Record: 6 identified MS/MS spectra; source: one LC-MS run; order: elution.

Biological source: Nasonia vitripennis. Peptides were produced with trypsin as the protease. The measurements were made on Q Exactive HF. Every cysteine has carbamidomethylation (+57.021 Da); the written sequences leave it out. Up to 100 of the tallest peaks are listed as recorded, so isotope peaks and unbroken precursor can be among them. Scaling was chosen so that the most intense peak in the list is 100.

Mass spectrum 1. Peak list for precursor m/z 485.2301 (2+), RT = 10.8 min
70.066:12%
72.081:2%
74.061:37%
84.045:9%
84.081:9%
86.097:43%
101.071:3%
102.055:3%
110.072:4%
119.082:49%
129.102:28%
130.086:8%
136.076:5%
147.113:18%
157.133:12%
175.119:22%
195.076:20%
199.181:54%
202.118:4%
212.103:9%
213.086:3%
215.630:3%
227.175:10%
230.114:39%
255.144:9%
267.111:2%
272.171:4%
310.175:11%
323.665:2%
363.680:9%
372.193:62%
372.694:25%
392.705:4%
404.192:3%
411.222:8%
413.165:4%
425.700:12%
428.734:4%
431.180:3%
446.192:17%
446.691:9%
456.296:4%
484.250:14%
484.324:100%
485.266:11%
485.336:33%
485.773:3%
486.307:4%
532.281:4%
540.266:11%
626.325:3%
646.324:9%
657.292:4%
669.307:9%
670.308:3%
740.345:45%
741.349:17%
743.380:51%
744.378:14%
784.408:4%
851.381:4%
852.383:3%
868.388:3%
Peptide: TQAEETYK, 99%
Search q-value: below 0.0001
Source protein: TOG domain-containing protein (100114314, A0A7M7G908)
Residues the ladder does not order: T1-Q2
What each peak is:
y6: 740.345
b2: 230.114
a1: 74.061
y1-18: 129.102
y1: 147.113
y6 isotope: 741.349
y7-18^2+: 425.700
y2: 310.175
y4: 540.266
imm E-18: 84.045
y5: 669.307
b2-18: 212.103
imm K-17: 84.081
y3: 411.222
y1-17: 130.086
imm Y: 136.076
y7-17: 851.381
b4-17: 413.165
a2: 202.118
b2-17: 213.086
imm E: 102.055
y5 isotope: 670.308
imm Q: 101.071
y7-17 isotope: 852.383

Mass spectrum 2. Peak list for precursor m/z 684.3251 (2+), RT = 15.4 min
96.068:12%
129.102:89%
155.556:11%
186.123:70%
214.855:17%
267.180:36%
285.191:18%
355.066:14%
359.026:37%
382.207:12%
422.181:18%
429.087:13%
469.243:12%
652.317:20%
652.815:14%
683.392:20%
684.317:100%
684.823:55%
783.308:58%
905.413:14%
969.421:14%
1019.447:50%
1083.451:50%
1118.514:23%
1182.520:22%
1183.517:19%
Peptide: GKVNSVVM[+15.9949]DSCR, 90%
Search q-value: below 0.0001
Residues the ladder does not order: G1-K2, N4-V6, V7-D9, S10-R12
What each peak is:
prec^2+: 684.317
b2: 186.123
y6: 783.308
prec^2+ isotope: 684.823
y9: 1083.451
y9-64: 1019.447
b3-18: 267.180
y10: 1182.520
y10 isotope: 1183.517
b3: 285.191
y3: 422.181
y8-64: 905.413
b4-17: 382.207
b5-17: 469.243

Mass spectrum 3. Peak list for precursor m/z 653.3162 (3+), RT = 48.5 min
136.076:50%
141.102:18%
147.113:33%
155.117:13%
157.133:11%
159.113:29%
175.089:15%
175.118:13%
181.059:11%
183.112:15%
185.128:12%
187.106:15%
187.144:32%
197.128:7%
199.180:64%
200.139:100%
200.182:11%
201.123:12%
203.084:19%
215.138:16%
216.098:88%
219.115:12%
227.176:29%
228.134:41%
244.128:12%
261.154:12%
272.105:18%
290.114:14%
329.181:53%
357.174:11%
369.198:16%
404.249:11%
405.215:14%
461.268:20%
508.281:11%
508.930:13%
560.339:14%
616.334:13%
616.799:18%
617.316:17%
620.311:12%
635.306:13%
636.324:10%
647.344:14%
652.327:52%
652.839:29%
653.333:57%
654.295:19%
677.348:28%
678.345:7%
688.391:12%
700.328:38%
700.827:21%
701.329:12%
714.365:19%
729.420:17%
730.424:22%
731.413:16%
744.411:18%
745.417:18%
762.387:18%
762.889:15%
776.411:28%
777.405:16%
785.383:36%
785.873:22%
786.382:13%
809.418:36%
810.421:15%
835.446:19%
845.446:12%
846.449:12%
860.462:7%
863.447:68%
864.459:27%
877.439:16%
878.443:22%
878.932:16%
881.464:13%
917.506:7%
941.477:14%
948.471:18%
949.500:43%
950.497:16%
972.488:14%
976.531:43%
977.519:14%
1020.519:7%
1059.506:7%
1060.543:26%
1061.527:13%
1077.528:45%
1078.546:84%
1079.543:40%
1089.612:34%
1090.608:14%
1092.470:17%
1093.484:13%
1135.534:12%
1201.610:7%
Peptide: MASVGICGSDVHYLVHGR, 99%
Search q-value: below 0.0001
Residues the ladder does not order: M1-A2, G5-I6, G8-V11, Y13-V15, H16-G17
What each peak is:
y9-17: 1078.546
imm Y: 136.076
y9-17 isotope: 1079.543
y12^2+: 700.328
y14^2+: 785.383
y16^2+: 878.443
y12^2+ isotope: 700.827
b2: 203.084
y6: 744.411
b3-18: 272.105
y3: 369.198
a2: 175.089
b3: 290.114
y7: 881.464
y1: 175.118
y11^2+: 620.311
y12^2+ 2nd isotope: 701.329
Probably mixed in: NIENFQVTNVK/2 at m/z 653.35, with y1 147.113, b2 228.134, b3 357.174, y4 461.268, y5 560.339, y6 688.391, y8 949.500

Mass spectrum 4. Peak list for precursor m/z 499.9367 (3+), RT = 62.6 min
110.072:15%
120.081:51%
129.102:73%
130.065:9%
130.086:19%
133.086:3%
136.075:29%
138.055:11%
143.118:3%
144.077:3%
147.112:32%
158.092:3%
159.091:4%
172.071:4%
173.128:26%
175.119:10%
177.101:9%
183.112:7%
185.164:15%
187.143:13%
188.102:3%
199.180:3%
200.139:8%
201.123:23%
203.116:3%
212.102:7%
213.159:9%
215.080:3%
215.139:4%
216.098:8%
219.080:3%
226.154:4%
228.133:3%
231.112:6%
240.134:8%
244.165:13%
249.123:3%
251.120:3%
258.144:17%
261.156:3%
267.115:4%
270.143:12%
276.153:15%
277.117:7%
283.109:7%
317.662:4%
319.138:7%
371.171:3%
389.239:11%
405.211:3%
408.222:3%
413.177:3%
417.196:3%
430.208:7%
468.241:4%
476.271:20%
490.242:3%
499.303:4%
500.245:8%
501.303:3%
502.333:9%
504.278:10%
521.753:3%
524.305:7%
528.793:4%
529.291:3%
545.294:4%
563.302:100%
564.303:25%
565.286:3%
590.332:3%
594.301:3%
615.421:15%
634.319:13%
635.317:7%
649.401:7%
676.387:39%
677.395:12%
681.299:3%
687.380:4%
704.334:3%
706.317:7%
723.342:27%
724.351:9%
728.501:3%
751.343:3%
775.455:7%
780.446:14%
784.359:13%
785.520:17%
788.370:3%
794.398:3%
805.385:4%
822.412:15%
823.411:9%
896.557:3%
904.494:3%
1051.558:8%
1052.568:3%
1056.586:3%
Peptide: NGFKFEVISSIEK, 99%
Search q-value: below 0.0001
Residues the ladder does not order: N1-G2
What each peak is:
y5: 563.302
y1-18: 129.102
imm F: 120.081
y6: 676.387
y1: 147.112
b6: 723.342
internal IS-28: 173.128
y5 isotope: 564.303
internal IS: 201.123
y4: 476.271
y1-17: 130.086
y2-18: 258.144
y2: 276.153
internal VI-28: 185.164
b7: 822.412
y6 isotope: 677.395
y3: 389.239
internal KFEV: 504.278
b6 isotope: 724.351
b7 isotope: 823.411
internal VI: 213.159
y9: 1051.558
internal FE: 277.117
b6-17: 706.317
internal IS-18: 183.112
b3: 319.138
y7: 775.455
b4-17: 430.208
b2: 172.071
y5-18: 545.294
b7-17: 805.385
y9 isotope: 1052.568
b5: 594.301
y10^2+: 590.332
internal FE-28: 249.123
internal KFE: 405.211
a2: 144.077
internal SSIE: 417.196
y8: 904.494

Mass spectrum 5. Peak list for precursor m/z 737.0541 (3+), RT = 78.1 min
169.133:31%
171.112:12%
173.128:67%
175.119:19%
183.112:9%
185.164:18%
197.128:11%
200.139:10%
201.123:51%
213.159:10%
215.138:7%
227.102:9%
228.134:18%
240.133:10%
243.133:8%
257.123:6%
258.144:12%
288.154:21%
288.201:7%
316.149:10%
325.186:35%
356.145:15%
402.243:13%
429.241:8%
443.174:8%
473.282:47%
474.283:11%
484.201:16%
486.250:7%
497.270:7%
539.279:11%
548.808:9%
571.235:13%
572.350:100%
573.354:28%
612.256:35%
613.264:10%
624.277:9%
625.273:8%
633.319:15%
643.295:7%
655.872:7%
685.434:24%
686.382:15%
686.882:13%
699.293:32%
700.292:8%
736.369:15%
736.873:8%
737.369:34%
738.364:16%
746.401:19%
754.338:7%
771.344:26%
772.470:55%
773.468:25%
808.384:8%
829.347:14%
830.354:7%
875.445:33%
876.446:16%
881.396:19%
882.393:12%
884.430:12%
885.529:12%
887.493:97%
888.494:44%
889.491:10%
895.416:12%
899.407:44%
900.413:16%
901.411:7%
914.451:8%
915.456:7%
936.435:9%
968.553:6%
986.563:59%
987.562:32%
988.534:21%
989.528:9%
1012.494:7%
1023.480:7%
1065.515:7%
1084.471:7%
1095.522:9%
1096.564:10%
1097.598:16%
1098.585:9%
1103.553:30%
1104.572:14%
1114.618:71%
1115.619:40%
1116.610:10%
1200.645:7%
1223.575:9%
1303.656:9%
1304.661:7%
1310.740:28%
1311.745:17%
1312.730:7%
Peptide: SISPEEQQPVQVDSIVANLR, 99%
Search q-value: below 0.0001
Source protein: Methenyltetrahydrofolate synthase domain-containing protein (100123721, A0A7M7GHC4)
Residues the ladder does not order: S1-I2, P4-E6, P9-V10
What each peak is:
y5: 572.350
y8: 887.493
y10: 1114.618
a2: 173.128
y9: 986.563
y7: 772.470
b2: 201.123
y4: 473.282
b8: 899.407
y8 isotope: 888.494
y10 isotope: 1115.619
internal QPV: 325.186
internal PEEQQ: 612.256
y9 isotope: 987.562
internal PV-28: 169.133
y12: 1310.740
y5 isotope: 573.354
b7: 771.344
y7 isotope: 773.468
y6: 685.434
b3: 288.154
y1: 175.119
b8-18: 881.396
internal VQ: 228.134
internal IV-28: 185.164
y12 isotope: 1311.745
b8 isotope: 900.413
internal PEEQ: 484.201
y10-17: 1097.598
internal PEE: 356.145
y3: 402.243
internal VA: 171.112
b8-18 isotope: 882.393
internal PVQVD: 539.279
internal PV: 197.128
y4 isotope: 474.283
internal PEEQQ isotope: 613.264
internal DSI: 316.149
internal IV: 213.159
internal VQ-28: 200.139
y8 2nd isotope: 889.491
b10: 1095.522
y10-18^2+: 548.808
b11: 1223.575
internal PE: 227.102
b2-18: 183.112
internal SPEE: 443.174
y12^2+: 655.872
b6: 643.295
b8 2nd isotope: 901.411
y2: 288.201
internal QQ: 257.123
y9-18: 968.553

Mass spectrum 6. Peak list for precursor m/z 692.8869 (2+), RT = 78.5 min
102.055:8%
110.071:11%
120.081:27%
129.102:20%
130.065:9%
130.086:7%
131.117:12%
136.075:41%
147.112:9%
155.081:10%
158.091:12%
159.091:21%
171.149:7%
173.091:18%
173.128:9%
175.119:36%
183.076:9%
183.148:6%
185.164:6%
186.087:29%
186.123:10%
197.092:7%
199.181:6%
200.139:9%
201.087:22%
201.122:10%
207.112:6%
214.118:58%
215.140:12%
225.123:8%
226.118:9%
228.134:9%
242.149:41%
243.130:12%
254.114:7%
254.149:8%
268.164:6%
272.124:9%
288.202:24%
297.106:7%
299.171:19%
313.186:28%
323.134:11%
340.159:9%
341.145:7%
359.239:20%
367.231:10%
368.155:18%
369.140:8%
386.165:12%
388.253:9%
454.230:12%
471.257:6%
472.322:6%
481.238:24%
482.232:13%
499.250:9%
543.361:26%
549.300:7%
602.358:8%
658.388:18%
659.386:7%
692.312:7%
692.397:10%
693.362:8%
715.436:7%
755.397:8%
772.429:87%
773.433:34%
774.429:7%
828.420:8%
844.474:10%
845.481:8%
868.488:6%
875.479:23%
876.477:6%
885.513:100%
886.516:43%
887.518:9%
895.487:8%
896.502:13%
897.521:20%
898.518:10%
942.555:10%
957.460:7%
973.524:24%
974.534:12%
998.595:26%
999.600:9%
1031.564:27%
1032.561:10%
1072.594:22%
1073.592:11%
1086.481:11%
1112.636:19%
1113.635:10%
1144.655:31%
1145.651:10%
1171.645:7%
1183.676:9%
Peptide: VNVVEDLDILQK, 90%
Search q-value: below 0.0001
Source protein: 4-hydroxyphenylpyruvate dioxygenase (A0A7M7LR21)
Residues the ladder does not order: V1-N2, D6-I9, L10-Q11
What each peak is:
b2: 214.118
b3: 313.186
y8: 973.524
y9: 1072.594
y1-18: 129.102
y8 isotope: 974.534
y9 isotope: 1073.592
y7: 844.474
a2: 186.123
y1: 147.112
y3: 388.253
y7 isotope: 845.481
imm E: 102.055
y1-17: 130.086
y10: 1171.645
b2-17: 197.092
Probably mixed in: EAANLLNDALAIR/2 at m/z 692.38, with y1 175.119, b2 201.087, b3 272.124, y2 288.202, y3 359.239, b4 386.165, y4 472.322, b5 499.250, y5 543.361, y6 658.388, y7 772.429, y8 885.513, y9 998.595, y10 1112.636, y11 1183.676